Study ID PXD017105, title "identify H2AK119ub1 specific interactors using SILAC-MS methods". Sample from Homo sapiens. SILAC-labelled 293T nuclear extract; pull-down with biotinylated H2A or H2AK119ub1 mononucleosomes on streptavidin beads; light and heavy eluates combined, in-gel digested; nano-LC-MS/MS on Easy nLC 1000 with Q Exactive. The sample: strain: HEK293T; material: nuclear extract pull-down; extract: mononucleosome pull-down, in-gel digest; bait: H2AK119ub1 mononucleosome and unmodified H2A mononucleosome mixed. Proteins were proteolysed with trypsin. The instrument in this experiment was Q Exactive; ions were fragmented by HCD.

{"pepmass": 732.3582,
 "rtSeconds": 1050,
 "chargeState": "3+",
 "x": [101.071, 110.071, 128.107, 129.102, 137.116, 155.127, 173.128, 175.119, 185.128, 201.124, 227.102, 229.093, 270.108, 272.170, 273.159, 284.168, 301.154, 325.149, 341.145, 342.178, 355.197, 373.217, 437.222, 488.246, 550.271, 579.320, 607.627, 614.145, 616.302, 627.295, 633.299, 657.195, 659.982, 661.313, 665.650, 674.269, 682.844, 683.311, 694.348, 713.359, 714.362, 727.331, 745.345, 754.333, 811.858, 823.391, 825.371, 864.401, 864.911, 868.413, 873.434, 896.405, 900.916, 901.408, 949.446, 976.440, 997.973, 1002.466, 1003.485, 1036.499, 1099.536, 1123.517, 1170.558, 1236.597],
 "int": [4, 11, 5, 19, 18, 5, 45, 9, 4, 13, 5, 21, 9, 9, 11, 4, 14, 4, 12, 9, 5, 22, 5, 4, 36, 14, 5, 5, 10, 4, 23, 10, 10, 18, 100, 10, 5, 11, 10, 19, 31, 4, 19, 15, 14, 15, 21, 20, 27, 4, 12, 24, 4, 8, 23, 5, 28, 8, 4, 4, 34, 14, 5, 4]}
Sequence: SLPPGSQSEAAAPEKEQDTPR (99%)
Mods: none | Molecular formula: C91H147N27O36 | Theoretical neutral mass: 2194.0502 Da | Matched intensity: 47% | Bond coverage: 13 of 20 | Protein: PR domain zinc finger protein 15 (PRDM15, P57071) | Taxon: Homo sapiens | Neutral mass: 2194.053 Da | Stretches of unproven order: S1-L2, G5-A11
Fragment assignments: {"101.07": "imm. Q", "173.13": "a2+", "175.12": "y1+", "201.12": "b2+", "272.17": "y2+", "355.20": "int PEK", "373.22": "y3+", "437.22": "y7++", "488.25": "y4+", "550.27": "y9++", "616.30": "y5+", "633.30": "y18+++", "665.65": "y19+++", "727.33": "y6-H2O+", "745.35": "y6+", "873.43": "y7+", "900.92": "y17++", "949.45": "y18++", "997.97": "y19++", "1002.47": "y8+", "1099.54": "y9+", "1170.56": "y10+"}